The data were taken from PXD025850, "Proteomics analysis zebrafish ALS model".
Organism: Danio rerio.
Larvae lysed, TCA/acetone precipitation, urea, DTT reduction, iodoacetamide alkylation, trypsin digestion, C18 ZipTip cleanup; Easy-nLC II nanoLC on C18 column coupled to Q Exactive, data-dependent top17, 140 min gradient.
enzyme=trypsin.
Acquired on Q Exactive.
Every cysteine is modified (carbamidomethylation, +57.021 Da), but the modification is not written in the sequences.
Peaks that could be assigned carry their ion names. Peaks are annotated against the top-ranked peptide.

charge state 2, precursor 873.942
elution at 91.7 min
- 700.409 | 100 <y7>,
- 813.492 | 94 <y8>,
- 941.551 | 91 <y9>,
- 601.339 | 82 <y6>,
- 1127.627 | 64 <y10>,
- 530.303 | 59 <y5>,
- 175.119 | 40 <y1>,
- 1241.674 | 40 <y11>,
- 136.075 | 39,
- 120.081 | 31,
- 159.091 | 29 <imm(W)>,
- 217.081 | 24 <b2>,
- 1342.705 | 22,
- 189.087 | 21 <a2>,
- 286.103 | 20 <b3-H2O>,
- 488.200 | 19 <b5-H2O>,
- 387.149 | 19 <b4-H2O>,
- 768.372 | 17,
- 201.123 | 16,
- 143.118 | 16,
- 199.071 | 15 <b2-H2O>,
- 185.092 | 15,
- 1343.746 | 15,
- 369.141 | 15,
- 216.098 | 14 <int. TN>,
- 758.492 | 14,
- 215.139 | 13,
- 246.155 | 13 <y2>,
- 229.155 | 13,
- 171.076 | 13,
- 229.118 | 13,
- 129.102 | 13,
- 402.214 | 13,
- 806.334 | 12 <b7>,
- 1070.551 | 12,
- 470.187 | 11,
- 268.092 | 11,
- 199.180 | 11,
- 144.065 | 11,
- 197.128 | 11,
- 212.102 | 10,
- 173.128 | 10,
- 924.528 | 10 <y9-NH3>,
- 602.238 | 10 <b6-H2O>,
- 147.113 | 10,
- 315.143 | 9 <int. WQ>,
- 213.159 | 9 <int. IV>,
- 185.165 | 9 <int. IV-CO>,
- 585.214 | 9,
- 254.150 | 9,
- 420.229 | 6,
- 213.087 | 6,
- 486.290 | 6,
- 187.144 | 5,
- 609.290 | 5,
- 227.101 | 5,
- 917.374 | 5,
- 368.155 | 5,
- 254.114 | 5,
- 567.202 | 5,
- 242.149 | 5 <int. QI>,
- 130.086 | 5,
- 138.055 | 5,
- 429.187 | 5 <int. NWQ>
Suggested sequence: DTSTTNWQIVAGNLAR (confidence 99%)
Modified residues: none
Calculated mass: 1745.8697 Da
Explained intensity: 64%
Bond coverage: 10 of 15
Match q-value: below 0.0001
Protein match: Titin isoform X1 (ttn.1, A0AC58GHJ4)
Protein positions: 16607-16622
Species: Danio rerio
Precursor neutral mass: 1745.869 Da
Residues the ladder does not order: D1-T2, S3-T5, G12-L14